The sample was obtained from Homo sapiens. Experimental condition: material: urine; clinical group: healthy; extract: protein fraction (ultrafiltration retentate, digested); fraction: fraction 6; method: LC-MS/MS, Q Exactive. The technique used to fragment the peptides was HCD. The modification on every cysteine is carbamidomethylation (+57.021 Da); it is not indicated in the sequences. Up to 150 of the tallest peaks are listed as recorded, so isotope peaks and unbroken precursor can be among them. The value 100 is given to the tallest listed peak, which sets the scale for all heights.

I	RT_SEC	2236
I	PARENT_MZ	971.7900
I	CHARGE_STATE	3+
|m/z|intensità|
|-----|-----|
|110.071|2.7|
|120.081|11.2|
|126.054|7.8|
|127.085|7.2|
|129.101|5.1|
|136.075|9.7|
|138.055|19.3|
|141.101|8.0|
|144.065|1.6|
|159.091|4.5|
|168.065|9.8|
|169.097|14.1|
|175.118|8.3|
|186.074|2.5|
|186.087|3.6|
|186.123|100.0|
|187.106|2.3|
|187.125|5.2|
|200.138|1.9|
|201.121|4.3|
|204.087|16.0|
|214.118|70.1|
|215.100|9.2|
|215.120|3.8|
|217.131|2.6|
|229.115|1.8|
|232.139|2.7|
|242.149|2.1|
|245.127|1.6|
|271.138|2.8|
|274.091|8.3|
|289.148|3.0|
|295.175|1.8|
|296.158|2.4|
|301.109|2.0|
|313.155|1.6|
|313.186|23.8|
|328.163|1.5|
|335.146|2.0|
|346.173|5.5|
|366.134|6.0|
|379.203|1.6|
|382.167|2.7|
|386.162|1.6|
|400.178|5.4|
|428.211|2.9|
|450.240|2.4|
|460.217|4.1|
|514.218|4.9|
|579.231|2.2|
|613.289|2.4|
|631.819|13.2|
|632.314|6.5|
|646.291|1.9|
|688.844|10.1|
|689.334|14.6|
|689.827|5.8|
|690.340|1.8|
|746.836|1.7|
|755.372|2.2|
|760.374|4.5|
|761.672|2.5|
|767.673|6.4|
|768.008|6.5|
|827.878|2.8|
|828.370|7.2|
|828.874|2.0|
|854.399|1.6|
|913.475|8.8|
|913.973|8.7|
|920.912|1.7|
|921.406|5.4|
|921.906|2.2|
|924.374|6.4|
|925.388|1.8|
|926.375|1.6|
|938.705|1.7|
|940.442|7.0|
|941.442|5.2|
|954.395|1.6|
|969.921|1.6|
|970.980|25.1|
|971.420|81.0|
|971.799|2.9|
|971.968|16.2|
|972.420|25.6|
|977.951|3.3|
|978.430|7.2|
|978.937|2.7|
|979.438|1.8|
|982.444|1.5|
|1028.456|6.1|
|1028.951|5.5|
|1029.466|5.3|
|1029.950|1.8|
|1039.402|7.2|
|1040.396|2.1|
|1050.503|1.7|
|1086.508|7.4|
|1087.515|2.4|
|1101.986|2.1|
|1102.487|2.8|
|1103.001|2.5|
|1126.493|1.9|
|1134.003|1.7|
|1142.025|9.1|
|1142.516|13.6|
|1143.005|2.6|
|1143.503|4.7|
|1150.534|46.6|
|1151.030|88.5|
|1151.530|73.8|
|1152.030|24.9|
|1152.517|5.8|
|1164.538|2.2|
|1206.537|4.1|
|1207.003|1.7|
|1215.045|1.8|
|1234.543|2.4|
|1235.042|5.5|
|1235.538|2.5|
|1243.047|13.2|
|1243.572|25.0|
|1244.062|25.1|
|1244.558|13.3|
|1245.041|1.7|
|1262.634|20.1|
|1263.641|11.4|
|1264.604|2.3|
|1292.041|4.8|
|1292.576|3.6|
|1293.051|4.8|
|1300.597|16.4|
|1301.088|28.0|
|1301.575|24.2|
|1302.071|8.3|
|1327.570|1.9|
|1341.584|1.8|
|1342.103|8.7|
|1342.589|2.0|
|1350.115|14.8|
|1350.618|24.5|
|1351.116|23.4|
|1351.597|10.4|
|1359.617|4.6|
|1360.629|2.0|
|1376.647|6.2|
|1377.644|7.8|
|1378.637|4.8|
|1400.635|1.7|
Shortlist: {"NVVDGQPFTNWYDNGSNQVAFGRGNR with an M+1 precursor": "probable, 90%"}
Chemical formula: C126H182N40O41
Calculated mass: 2911.3386 Da
Backbone bonds with an ion: 12 of 25
Residues the ladder does not order: N1-V2, G5-Q6, Y12-D13, G15-N25
Peak assignments: 186.123: a2, 1151.030: y20++ isotope, 1151.530: y20++ 2nd isotope, 214.118: b2, 1150.534: y20++, 1152.030: y20++ 3rd isotope, 1350.618: y24++ isotope, 313.186: b3, 1351.116: y24++ 2nd isotope, 1262.634: y12, 1300.597: y23++, 1350.115: y24++, 689.334: y6-NH3, 631.819: y12++, 1243.047: y22++, 1263.641: y12 isotope, 120.081: imm F, 688.844: y13++, 136.075: imm Y, 215.100: int VD, 1142.025: y20-NH3++, 175.118: y1, 1377.644: y13 isotope, 940.442: b9-H2O, 1376.647: y13, 1028.456: y18++, 1028.951: y18++ isotope, 346.173: int PFT, 1235.042: y22-NH3++ isotope, 921.406: y16++ isotope, 941.442: b9-H2O isotope, 187.125: a2 isotope, 1378.637: y13 2nd isotope, 760.374: y7-NH3, 159.091: imm W, 460.217: int PFTN, 215.120: b2 isotope, 186.087: int GQ, 977.951: y17++, 428.211: b4, 1102.487: y19++ isotope, 827.878: y15++, 217.131: int PF-CO, 1235.538: y22-NH3++ 2nd isotope, 613.289: b6, 296.158: b3-NH3, 1234.543: y22-NH3++, 187.106: int VD-CO, 921.906: y16++ 2nd isotope, 1101.986: y19++, 1341.584: y24-NH3++, 295.175: b3-H2O, 690.340: y6-NH3 isotope, 920.912: y16++, 245.127: int PF, 328.163: int PFT-H2O